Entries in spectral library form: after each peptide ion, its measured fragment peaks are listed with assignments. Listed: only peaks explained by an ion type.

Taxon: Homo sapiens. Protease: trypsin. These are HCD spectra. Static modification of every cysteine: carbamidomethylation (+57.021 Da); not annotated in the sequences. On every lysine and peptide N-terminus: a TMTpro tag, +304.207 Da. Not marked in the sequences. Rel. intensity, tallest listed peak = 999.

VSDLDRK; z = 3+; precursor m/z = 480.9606
304.214 241 y2^2+
305.213 502 cleaved tag
404.281 217 b1
418.269 882 y4^2+
451.317 363 y1
606.339 999 b3
705.422 164 y3-NH3
834.453 233 b5
1020.555 155 y6-NH3
Confidence: 98%

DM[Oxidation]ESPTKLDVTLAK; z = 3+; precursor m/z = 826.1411
305.214 420 cleaved tag
420.241 186 b1
451.319 702 y1
522.355 230 y2
635.440 133 y3
736.487 191 y4
804.809 999 prec-CH4SO^3+
821.434 210 b9^2+
835.555 221 y5
950.581 135 y6
Confidence: 99%

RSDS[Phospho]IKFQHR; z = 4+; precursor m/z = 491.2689
120.081 106 Imm-F
158.092 103 y1-NH3
175.119 550 y1
295.151 63 y2-NH3
305.213 59 cleaved tag
312.178 82 y2
332.191 434 b3^2+
366.701 188 b4-H3PO4^2+
440.235 70 y3
466.774 999 prec-H3PO4^4+
467.025 706 prec-H3PO4^4+ isotope
510.306 100 y5^2+
566.848 68 y6^2+
587.302 127 y4
601.358 140 y7-H3PO4^2+
Confidence: 99%